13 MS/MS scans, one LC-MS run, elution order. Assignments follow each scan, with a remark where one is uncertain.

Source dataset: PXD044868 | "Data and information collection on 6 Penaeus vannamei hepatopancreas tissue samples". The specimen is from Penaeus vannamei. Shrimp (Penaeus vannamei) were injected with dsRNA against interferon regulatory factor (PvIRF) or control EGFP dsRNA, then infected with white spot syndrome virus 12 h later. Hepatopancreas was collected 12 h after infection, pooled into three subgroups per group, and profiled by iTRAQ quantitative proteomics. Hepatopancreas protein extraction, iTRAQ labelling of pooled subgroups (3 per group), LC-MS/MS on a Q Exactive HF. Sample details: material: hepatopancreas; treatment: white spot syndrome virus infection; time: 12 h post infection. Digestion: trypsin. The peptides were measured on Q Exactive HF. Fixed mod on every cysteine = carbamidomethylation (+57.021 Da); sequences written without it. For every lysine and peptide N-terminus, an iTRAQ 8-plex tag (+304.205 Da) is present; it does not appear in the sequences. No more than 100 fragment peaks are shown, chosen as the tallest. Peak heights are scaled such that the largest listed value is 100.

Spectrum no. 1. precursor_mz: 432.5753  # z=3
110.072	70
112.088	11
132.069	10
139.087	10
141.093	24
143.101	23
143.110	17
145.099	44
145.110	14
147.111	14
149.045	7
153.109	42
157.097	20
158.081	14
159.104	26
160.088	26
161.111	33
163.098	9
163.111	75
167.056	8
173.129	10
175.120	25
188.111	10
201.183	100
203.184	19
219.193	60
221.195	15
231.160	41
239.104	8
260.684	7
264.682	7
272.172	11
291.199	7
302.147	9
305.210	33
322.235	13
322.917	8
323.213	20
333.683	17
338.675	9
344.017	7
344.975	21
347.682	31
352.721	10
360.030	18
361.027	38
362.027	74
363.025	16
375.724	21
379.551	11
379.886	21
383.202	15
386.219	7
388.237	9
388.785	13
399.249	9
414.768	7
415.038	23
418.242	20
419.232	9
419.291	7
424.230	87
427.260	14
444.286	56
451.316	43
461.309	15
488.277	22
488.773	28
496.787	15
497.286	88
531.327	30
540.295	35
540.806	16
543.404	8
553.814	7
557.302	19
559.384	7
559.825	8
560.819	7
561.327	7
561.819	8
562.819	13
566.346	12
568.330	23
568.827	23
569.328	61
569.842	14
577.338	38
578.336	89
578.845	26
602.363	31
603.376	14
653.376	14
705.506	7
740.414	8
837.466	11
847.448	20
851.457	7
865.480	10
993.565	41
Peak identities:
175.120 y(1)+
160.088 y(3)++
418.242 y(4)+
531.327 y(5)+
602.363 y(6)+
557.302 b(2)+
347.682 b(3)++
383.202 b(4)++
302.147 y(3)-NH3+
338.675 b(3)-H2O++
110.072 immonium H
112.088 immonium R-NH3
Peptide matches:
1) HDHAIVSGR - 80%

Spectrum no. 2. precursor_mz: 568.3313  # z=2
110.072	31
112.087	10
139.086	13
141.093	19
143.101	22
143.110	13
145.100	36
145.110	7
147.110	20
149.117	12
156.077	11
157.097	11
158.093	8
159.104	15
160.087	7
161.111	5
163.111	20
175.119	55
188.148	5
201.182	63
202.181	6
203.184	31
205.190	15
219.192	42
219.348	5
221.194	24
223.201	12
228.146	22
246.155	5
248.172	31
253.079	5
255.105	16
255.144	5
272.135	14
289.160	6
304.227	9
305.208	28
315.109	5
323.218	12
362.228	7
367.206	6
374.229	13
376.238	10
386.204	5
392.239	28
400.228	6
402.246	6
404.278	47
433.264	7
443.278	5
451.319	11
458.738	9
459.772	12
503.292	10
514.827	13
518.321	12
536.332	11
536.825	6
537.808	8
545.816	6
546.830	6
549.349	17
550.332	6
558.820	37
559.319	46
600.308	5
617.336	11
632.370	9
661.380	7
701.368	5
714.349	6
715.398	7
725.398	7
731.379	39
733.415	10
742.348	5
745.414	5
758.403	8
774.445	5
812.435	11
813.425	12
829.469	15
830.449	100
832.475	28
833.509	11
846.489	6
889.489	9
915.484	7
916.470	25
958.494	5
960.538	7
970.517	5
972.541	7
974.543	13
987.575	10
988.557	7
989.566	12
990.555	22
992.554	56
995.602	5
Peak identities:
175.119 y(1)+
289.160 y(2)+
402.246 y(3)+
503.292 y(4)+
617.336 y(5)+
731.379 y(6)+
404.278 b(1)+
518.321 b(2)+
632.370 b(3)+
733.415 b(4)+
846.489 b(5)+
960.538 b(6)+
158.093 y(1)-NH3+
272.135 y(2)-NH3+
600.308 y(5)-NH3+
714.349 y(6)-NH3+
715.398 b(4)-H2O+
829.469 b(5)-NH3+
558.820 prec-H2O++
559.319 prec-NH3++
112.087 immonium R-NH3
Peptide matches:
1) VNNTLNR at M+1 - 99%
Monoisotopic mass: 1133.6460 Da

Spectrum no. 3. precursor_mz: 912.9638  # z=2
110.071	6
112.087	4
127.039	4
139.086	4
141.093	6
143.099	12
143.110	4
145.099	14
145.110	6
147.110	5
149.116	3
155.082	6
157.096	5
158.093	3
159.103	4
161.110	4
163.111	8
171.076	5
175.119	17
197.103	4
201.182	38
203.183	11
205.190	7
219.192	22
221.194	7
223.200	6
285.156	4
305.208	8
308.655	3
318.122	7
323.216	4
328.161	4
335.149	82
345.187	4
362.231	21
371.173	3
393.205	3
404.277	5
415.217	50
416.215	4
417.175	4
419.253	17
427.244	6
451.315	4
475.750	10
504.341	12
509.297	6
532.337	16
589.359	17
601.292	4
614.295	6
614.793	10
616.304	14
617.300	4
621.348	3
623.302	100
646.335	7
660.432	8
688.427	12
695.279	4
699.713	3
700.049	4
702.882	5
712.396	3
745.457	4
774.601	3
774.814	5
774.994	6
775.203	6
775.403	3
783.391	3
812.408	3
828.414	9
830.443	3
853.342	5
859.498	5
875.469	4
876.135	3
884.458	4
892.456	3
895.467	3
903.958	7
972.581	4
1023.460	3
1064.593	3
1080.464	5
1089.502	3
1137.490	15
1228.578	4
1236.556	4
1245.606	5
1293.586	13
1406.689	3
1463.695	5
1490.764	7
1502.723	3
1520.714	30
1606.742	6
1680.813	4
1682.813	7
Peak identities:
175.119 y(1)+
335.149 y(2)+
695.279 y(6)+
853.342 y(8)+
1023.460 y(10)+
1080.464 y(11)+
1137.490 y(12)+
1236.556 y(13)+
1293.586 y(14)+
1406.689 y(15)+
1463.695 y(16)+
362.231 b(1)+
419.253 b(2)+
532.337 b(3)+
589.359 b(4)+
688.427 b(5)+
745.457 b(6)+
859.498 b(8)+
972.581 b(9)+
1490.764 b(15)+
158.093 y(1)-NH3+
318.122 y(2)-NH3+
504.341 a(3)+
660.432 a(5)+
903.958 prec-H2O++
285.156 int(GGGL)
112.087 immonium R-NH3
Peptide matches:
1) GGLGVGGGLGTGTSDCR - 99%
Monoisotopic mass: 1823.9103 Da
Cleavage: one end was not made by the enzyme

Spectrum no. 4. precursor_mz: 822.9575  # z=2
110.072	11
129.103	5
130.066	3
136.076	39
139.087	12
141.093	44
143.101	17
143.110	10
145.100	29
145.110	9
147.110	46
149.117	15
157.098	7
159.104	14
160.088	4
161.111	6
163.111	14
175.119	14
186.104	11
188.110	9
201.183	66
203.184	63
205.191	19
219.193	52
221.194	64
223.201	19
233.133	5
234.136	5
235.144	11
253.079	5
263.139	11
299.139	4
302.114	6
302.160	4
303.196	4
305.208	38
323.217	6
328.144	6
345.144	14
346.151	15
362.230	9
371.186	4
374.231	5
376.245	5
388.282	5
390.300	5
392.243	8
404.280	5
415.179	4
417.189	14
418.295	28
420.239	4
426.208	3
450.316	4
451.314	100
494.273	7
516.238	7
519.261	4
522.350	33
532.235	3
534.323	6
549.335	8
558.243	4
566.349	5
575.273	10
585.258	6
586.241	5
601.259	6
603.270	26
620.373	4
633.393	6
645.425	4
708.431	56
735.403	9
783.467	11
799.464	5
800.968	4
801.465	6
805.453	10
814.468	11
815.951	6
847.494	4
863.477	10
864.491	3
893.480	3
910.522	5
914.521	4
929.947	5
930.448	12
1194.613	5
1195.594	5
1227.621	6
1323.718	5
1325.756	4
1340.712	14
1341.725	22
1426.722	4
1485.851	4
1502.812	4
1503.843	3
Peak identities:
451.314 y(1)+
566.349 y(2)+
910.522 y(6)+
1227.621 y(9)+
418.295 b(1)+
549.335 b(2)+
620.373 b(3)+
735.403 b(4)+
893.480 b(6)+
1194.613 b(9)+
390.300 a(1)+
Peptide matches:
1) IMADSASVDK - 70%

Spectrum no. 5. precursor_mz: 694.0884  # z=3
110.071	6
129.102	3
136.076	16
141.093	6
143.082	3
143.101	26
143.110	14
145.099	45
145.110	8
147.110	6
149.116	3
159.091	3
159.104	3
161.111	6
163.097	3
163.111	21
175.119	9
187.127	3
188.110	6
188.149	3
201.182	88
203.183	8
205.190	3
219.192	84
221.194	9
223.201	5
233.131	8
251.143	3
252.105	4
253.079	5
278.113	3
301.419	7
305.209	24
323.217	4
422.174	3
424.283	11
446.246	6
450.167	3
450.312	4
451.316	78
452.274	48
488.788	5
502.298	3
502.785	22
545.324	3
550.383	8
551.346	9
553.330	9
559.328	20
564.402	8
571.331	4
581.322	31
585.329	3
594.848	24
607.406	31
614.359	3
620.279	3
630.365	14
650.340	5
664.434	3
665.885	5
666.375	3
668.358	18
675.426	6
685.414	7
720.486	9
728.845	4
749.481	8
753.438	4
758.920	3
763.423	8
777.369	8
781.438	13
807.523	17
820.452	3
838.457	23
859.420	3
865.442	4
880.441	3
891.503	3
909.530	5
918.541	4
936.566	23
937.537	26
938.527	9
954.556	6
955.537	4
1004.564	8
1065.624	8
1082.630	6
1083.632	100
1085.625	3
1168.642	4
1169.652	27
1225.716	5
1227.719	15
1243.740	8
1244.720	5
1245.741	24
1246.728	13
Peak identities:
451.316 y(1)+
564.402 y(2)+
749.481 y(4)+
820.452 b(4)+
446.246 b(5)++
1004.564 b(6)+
502.785 b(6)++
559.328 b(7)++
594.848 b(8)++
630.365 b(9)++
665.885 b(10)++
675.426 y(3)-NH3+
Peptide matches:
1) ERTEALIAAAGQIK at M+1 - 99%
Monoisotopic mass: 2078.2309 Da

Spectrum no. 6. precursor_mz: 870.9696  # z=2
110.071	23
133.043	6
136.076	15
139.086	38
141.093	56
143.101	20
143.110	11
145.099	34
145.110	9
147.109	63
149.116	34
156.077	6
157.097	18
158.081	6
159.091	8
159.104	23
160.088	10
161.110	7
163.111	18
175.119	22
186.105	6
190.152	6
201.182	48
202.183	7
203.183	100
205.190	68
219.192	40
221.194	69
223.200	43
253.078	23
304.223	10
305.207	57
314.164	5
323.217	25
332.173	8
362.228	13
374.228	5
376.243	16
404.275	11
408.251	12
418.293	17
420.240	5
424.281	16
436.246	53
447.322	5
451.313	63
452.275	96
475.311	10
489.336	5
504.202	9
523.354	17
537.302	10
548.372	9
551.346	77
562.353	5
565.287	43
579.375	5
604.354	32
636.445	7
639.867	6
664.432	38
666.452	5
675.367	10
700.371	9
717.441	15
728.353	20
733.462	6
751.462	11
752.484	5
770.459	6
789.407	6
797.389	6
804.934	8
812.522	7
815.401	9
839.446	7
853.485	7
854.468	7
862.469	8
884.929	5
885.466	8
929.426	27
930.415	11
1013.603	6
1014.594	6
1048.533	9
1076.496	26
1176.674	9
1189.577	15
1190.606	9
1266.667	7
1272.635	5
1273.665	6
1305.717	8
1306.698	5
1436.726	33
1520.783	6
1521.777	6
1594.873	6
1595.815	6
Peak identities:
451.313 y(1)+
812.522 y(4)+
1013.603 y(6)+
1176.674 y(7)+
1305.717 y(8)+
436.246 b(1)+
565.287 b(2)+
728.353 b(3)+
815.401 b(4)+
929.426 b(5)+
1076.496 b(6)+
1189.577 b(7)+
797.389 b(4)-H2O+
1272.635 b(8)-H2O+
408.251 a(1)+
537.302 a(2)+
700.371 a(3)+
862.469 prec-NH3++
136.076 immonium Y
Peptide matches:
1) MEYSNFLTK - 99%
Monoisotopic mass: 1739.9378 Da
Cleavage: one end was not made by the enzyme

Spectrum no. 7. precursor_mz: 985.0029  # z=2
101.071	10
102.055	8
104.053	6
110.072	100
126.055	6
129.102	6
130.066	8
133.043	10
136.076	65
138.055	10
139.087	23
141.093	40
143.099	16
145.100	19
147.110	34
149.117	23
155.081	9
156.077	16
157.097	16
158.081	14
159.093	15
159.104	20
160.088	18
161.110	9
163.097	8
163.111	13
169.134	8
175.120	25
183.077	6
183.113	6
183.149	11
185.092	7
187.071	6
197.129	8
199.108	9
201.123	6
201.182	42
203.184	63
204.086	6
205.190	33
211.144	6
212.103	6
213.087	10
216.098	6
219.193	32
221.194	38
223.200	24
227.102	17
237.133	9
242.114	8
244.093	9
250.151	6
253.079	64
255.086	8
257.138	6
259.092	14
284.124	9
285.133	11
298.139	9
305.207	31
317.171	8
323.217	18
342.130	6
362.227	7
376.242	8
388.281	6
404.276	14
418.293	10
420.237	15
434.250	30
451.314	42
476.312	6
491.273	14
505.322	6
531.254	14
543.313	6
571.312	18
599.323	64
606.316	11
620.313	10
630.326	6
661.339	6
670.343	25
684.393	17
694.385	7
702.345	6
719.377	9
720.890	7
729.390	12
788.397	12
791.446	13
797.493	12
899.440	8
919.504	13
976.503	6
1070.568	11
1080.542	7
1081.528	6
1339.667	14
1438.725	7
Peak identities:
531.254 y(4)+
630.326 y(5)+
899.440 y(8)+
434.250 b(1)+
571.312 b(2)+
684.393 b(3)+
797.493 b(4)+
1070.568 b(7)+
1339.667 b(10)+
670.343 b(10)++
1438.725 b(11)+
788.397 b(12)++
661.339 b(10)-H2O++
543.313 a(2)+
976.503 prec-NH3++
102.055 immonium E
110.072 immonium H
Peptide matches:
1) EHIIASDGPDVHFDL - 55%

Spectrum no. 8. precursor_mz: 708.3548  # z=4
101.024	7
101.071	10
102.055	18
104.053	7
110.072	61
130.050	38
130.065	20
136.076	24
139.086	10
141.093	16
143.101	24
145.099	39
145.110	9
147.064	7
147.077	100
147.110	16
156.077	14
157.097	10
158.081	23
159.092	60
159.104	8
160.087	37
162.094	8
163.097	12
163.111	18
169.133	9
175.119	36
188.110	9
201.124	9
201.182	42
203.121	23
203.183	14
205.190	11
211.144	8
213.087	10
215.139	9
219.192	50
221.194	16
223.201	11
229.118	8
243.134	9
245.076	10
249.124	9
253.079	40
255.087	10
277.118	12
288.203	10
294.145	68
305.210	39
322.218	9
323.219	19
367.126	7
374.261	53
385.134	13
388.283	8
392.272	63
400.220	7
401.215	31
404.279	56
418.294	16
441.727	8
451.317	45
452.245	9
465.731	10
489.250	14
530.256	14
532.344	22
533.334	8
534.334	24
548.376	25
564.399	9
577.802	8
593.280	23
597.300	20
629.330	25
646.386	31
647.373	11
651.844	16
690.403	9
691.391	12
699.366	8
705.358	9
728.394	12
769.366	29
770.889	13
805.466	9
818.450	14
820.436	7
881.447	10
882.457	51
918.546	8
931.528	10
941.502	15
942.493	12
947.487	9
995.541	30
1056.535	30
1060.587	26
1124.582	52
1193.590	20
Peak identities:
175.119 y(1)+
401.215 y(3)+
530.256 y(4)+
629.330 y(5)+
728.394 y(6)+
941.502 y(8)+
1056.535 y(9)+
1193.590 y(10)+
597.300 y(10)++
770.889 y(13)++
820.436 y(14)++
404.279 b(1)+
532.344 b(2)+
646.386 b(3)+
947.487 b(5)+
101.071 immonium Q
102.055 immonium E
110.072 immonium H
159.092 immonium W
Peptide matches:
1) VQNWDEDVTFVHN(deam)NVVVEPER - 55%
2) VQNWDEDVTFVHNN(deam)VVVEPER - 40%

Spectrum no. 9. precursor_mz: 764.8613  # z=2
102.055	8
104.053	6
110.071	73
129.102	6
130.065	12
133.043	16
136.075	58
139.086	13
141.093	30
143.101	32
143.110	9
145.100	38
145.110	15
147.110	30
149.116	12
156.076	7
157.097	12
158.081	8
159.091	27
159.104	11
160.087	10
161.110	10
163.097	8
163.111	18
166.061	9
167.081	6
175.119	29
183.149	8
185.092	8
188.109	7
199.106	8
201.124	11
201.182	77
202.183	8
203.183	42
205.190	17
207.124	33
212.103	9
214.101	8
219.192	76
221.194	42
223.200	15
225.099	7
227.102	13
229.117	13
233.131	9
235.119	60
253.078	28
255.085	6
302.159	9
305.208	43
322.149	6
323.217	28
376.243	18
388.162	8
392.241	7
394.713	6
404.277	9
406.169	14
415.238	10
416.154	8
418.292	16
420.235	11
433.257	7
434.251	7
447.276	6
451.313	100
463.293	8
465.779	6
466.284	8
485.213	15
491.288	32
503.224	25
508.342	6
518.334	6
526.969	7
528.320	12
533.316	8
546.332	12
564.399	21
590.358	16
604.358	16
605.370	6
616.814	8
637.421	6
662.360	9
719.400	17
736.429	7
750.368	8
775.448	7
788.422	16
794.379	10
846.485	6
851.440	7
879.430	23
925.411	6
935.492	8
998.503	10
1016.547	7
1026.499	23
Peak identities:
406.169 y(3)+
503.224 y(4)+
491.288 b(1)+
590.358 b(2)+
719.400 b(3)+
879.430 b(4)+
1026.499 b(5)+
388.162 y(3)-H2O+
485.213 y(4)-H2O+
463.293 a(1)+
851.440 a(4)+
998.503 a(5)+
102.055 immonium E
110.071 immonium H
133.043 immonium C(cam)
136.075 immonium Y
159.091 immonium W
Peptide matches:
1) WVECFPHSY - 75%

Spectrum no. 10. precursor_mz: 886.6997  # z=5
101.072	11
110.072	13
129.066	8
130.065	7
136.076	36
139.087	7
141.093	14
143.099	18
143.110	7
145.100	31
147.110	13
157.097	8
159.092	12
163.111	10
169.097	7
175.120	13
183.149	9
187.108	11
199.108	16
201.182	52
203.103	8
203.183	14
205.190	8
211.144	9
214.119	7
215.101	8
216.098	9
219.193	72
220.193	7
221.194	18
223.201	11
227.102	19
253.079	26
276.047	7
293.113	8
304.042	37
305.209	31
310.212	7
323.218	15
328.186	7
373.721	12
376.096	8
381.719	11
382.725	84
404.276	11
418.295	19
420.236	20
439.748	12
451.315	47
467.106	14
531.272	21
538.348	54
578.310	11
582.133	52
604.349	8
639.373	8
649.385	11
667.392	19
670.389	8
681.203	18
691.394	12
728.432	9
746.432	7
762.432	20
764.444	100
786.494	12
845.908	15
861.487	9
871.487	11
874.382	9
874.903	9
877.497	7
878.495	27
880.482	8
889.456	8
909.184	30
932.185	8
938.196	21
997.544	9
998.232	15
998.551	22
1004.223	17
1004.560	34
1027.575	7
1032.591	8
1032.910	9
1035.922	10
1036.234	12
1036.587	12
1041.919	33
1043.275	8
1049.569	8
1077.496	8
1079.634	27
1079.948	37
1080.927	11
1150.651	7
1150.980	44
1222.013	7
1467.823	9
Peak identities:
451.315 y(1)+
538.348 y(2)+
667.392 y(3)+
764.444 y(4)+
382.725 y(4)++
878.495 y(5)+
439.748 y(5)++
420.236 b(1)+
578.310 b(3)+
691.394 b(4)+
762.432 b(5)+
861.487 b(6)+
997.544 b(14)++
871.487 b(16)+++
909.184 b(17)+++
938.196 b(18)+++
1004.223 b(20)+++
1041.919 b(21)+++
1079.634 b(22)+++
1150.980 b(24)+++
1222.013 b(26)+++
649.385 y(3)-H2O+
746.432 y(4)-H2O+
373.721 y(4)-H2O++
214.119 int(VGG)
328.186 int(LVD)
639.373 int(PTILVD)
159.092 immonium W
1004.560 b(20)+++ isotope
Peptide matches:
1) DGTIAVGGEVNKEDKWISPTILVDVNPESK at M+2 - 85%
2) DGTIAVGGEVN(deam)KEDKWISPTILVDVNPESK at M+1 - 15%
Monoisotopic mass: 4426.4670 Da

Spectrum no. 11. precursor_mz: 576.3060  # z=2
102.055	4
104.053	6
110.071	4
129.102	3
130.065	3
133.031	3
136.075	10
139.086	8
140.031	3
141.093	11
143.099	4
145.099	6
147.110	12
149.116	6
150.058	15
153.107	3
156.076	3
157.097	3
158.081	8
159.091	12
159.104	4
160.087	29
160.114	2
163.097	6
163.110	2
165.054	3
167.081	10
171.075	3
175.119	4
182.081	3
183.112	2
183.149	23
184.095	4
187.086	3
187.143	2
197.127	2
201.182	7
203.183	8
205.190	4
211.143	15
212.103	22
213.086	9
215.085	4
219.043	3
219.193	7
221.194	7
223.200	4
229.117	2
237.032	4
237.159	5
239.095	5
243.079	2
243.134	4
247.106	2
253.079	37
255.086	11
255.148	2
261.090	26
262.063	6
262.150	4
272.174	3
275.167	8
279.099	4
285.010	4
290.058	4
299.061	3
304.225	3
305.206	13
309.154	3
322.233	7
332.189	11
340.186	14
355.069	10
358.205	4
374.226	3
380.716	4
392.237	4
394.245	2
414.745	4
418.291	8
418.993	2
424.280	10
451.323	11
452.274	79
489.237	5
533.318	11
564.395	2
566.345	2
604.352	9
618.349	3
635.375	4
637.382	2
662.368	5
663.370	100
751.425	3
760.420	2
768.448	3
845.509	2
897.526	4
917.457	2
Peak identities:
150.058 y(1)+
279.099 y(2)+
489.237 y(4)+
452.274 b(1)+
663.370 b(3)+
760.420 b(4)+
261.090 y(2)-H2O+
424.280 a(1)+
635.375 a(3)+
309.154 int(PNP)
340.186 int(PLE)
102.055 immonium E
104.053 immonium M
Peptide matches:
1) FPNPLEM - 90%
Monoisotopic mass: 1150.5999 Da
Cleavage: one end was not made by the enzyme

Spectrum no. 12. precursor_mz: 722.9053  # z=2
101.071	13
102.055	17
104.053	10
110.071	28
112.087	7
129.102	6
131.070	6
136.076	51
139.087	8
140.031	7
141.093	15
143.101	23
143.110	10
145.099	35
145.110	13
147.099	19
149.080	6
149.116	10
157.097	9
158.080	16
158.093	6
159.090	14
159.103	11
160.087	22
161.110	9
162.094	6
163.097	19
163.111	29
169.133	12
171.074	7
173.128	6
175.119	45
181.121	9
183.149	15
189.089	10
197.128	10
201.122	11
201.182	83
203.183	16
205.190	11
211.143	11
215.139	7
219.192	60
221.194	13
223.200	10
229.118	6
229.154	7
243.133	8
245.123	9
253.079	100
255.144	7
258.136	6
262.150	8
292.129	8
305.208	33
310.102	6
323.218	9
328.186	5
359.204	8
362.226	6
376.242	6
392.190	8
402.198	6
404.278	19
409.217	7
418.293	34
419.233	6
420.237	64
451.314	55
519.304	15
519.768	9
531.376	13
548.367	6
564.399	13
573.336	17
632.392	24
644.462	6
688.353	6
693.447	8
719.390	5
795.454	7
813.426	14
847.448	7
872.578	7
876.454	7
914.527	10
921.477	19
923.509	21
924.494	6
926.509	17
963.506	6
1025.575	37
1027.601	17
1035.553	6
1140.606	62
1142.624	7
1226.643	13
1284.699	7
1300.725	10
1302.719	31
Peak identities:
175.119 y(1)+
262.150 y(2)+
409.217 y(3)+
813.426 y(6)+
926.509 y(7)+
1025.575 y(8)+
420.237 b(1)+
519.304 b(2)+
632.392 b(3)+
795.454 b(4)+
923.509 b(5)+
158.093 y(1)-NH3+
245.123 y(2)-NH3+
392.190 y(3)-NH3+
101.071 immonium Q
112.087 immonium R-NH3
136.076 immonium Y
Peptide matches:
1) DVLYQIFSR - 99%
Monoisotopic mass: 1443.8029 Da
Cleavage: one end was not made by the enzyme

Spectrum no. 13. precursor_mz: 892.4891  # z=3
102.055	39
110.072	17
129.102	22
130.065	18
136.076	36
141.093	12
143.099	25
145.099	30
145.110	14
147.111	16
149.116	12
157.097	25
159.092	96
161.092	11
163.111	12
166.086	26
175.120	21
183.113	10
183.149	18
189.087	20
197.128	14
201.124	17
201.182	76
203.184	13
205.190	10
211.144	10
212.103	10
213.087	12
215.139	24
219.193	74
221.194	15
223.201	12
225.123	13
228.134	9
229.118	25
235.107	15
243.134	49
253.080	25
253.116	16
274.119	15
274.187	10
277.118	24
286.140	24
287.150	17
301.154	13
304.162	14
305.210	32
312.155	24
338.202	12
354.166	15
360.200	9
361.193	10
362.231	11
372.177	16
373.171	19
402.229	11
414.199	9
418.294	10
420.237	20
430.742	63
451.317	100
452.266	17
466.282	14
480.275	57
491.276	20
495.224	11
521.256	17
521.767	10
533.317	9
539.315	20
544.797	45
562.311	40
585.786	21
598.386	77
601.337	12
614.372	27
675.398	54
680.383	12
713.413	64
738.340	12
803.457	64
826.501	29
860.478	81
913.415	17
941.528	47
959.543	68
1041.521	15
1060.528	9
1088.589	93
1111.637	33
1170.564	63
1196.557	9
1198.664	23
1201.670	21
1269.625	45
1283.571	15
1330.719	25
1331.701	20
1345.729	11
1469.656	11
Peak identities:
451.317 y(1)+
598.386 y(2)+
713.413 y(3)+
826.501 y(4)+
941.528 y(5)+
1111.637 y(7)+
1198.664 y(8)+
1345.729 y(9)+
362.231 b(1)+
491.276 b(2)+
562.311 b(3)+
675.398 b(4)+
803.457 b(5)+
860.478 b(6)+
959.543 b(7)+
1088.589 b(8)+
1201.670 b(9)+
1330.719 b(10)+
286.140 int(GVE)
354.166 int(ELE-H2O)
372.177 int(ELE)
373.171 int(SGLD)
414.199 int(QGVE)
102.055 immonium E
305.210 intact tag
Peptide matches:
1) GEALQGVELEFSGLDIDFK - 99%
Monoisotopic mass: 2674.4315 Da
Cleavage: one end was not made by the enzyme